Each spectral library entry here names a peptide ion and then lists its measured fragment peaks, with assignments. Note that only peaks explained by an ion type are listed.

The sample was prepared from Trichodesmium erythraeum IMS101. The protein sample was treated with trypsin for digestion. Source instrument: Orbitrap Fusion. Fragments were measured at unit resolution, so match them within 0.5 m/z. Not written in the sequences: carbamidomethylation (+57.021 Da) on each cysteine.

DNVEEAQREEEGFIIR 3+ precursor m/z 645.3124
175.3: 226 [y1]
202.2: 158 [a2]
212.2: 113 [b2-H2O]
213.2: 193 [b2-NH3]
230.2: 944 [b2]
271.3: 78 [y2-NH3]
288.3: 61 [y2]
312.2: 88 [b3-NH3]
329.3: 102 [b3]
401.4: 77 [y3]
574.9: 92 [y9++]
605.5: 296 [y5]
606.5: 145 [y5 isotope]
638.9: 103 [y10++]
674.4: 414 [y11++]
734.5: 202 [y6]
735.5: 126 [y6 isotope]
738.9: 714 [y12++]
786.4: 70 [b7]
794.4: 235 [y13-H2O++]
803.5: 1000 [y13++]
853.0: 392 [y14++]
863.5: 111 [y7]
992.5: 119 [y8]
993.5: 87 [y8 isotope]
How sure: almost certain

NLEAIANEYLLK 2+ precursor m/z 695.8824
129.2: 112 [y1-H2O]
136.1: 117 [imm. Y]
147.1: 126 [y1]
200.1: 1000 [a2]
211.0: 94 [b2-NH3]
228.1: 372 [b2]
260.2: 140 [y2]
340.2: 121 [b3-NH3]
357.1: 402 [b3]
373.2: 207 [y3]
411.1: 122 [b4-NH3]
428.2: 240 [b4]
536.3: 145 [y4]
665.4: 121 [y5]
779.4: 168 [y6]
780.3: 90 [y6 isotope]
850.5: 539 [y7]
851.4: 177 [y7 isotope]
963.5: 177 [y8]
964.5: 111 [y8 isotope]
1034.5: 201 [y9]
1035.6: 139 [y9 isotope]
1163.6: 299 [y10]
1164.6: 87 [y10 isotope]
How sure: almost certain

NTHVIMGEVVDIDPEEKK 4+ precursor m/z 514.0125
315.7: 156 [y5++]
353.1: 246 [b3]
373.2: 121 [y6++]
452.2: 467 [b4]
453.2: 159 [b4 isotope]
487.2: 154 [y8++]
536.7: 130 [y9++]
565.3: 377 [b5]
630.3: 1000 [y5]
631.3: 300 [y5 isotope]
727.3: 133 [y6-H2O]
745.3: 285 [y6]
882.4: 186 [b8]
973.5: 286 [y8]
974.5: 203 [y8 isotope]
How sure: almost certain